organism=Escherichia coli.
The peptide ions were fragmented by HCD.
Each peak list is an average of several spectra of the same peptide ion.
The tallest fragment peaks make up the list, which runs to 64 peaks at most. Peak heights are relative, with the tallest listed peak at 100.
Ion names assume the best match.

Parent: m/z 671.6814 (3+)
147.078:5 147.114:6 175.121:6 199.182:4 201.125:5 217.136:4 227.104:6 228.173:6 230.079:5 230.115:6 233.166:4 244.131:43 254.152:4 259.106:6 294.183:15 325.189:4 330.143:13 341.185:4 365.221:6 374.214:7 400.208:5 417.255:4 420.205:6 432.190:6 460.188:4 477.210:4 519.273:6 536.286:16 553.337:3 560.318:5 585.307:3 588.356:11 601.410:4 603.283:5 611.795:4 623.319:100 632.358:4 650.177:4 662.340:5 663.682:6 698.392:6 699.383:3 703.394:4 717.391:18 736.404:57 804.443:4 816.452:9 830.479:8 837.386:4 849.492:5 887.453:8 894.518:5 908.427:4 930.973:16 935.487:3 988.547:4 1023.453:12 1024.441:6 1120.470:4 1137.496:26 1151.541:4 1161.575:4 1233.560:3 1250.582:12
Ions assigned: 147.114 = y1, 228.173 = b2, 259.106 = int. SGN, 294.183 = y2, 330.143 = int. SGNA, 365.221 = y3, 536.286 = y5, 601.410 = b5, 623.319 = y6, 736.404 = y7, 849.492 = y8, 935.487 = b8
Interpretation: VKLFLC[Carbamidomethyl]CADNLISGNAFK
Confidence: very high
Modifications: carbamidomethylation on C6; Share of listed intensity explained: 40%; Bond coverage: 10 of 17; Protein's organism: Escherichia coli; Stretches of unproven order: V1-K2, L3-L5, C6-A8, D9-N10, G14-N15